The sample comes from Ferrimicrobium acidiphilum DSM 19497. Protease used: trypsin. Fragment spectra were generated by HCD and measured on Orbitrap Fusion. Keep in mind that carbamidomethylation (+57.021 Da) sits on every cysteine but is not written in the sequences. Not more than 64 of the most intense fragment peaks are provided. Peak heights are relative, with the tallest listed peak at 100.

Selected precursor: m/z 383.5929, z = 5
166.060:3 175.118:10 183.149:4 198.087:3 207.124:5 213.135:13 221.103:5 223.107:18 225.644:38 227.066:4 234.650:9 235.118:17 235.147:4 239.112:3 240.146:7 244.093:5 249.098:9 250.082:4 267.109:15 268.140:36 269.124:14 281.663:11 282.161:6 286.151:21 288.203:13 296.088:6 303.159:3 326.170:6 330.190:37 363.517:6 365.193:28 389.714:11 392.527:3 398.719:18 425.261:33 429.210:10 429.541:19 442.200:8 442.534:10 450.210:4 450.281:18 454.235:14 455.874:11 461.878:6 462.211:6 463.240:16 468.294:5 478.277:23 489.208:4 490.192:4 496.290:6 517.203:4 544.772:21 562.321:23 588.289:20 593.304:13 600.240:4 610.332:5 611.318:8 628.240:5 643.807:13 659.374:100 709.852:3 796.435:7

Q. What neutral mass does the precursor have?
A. Computed: 1912.928 Da. Method: (m/z − 1.00728) × 5.

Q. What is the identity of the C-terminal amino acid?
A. Arginine (R).

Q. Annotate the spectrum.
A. y1 at 175.118, y2 at 288.203, y3 at 425.261, y3++ at 213.135, y4 at 562.321, y4++ at 281.663, y5 at 659.374, y5++ at 330.190, y6 at 796.435, y6++ at 398.719, y7++ at 463.240, y8++ at 544.772, y8+++ at 363.517, y9++ at 588.289, y9+++ at 392.527, b2 at 286.151, b4 at 496.290, b5 at 611.318, y7-H2O++ at 454.235, y10-NH3++ at 643.807, b2-H2O at 268.140, b2-NH3 at 269.124, b3-H2O at 365.193, b4-H2O at 478.277, b5-H2O at 593.304, a4 at 468.294, internal-HP-CO at 207.124, internal-HP at 235.118, internal-EH-CO at 239.112, internal-DQ at 244.093, internal-EH-H2O at 249.098, internal-EH at 267.109, internal-PID at 326.170, internal-SYEH at 517.203

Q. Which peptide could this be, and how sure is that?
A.
#1 ERPIDQSYEHPHHLR - 99%

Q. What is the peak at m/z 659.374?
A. m/z 659.374: y5, the last 5 residues (PHHLR), charge 1+.

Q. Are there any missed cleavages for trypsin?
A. No, none.